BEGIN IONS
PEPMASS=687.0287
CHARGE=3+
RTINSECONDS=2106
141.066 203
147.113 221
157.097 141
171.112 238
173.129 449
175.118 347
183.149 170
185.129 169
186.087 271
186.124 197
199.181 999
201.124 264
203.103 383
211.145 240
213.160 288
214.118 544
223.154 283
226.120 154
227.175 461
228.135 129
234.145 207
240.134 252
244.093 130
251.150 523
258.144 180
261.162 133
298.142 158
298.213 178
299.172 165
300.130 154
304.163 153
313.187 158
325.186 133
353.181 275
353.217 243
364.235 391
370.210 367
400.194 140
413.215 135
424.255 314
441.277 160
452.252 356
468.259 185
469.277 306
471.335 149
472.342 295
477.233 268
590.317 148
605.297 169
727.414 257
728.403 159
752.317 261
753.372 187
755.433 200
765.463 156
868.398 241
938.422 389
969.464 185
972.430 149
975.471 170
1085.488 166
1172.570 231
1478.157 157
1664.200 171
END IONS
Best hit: IILHLKDEQTDYLNESK
Confidence: almost certain, 99%
Other possibilities: none
Formula: C91H147N23O31
Theoretical neutral mass: 2058.0633 Da
Precursor mass error: +0.5 ppm
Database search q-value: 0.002
Source protein: Heat shock protein 90 (MMYC01_207924, A0A175VT02)
Species: Madurella mycetomatis
Order not fixed by the main ion series: L3-Q9, N14-E15
Annotated peaks:
ion	m/z
y1	147.113
a2	199.181
b2	227.175
y2	234.145
y4	477.233
y5	590.317
y6	753.372
y7	868.398
y8	969.464

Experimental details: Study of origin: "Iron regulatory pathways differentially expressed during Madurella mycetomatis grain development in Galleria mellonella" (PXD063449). The sample under study is from Madurella mycetomatis. Recorded for this sample: strain: MM55; material: mycelia; treatment: iron limitation; time: 7 days; medium: iron-deplete yeast nitrogen base with glucose and glutamine, pH 6.5; extract: SDS lysate, FASP tryptic digest. Cleavage enzyme: trypsin. Spectra from Q Exactive, fragmentation method HCD.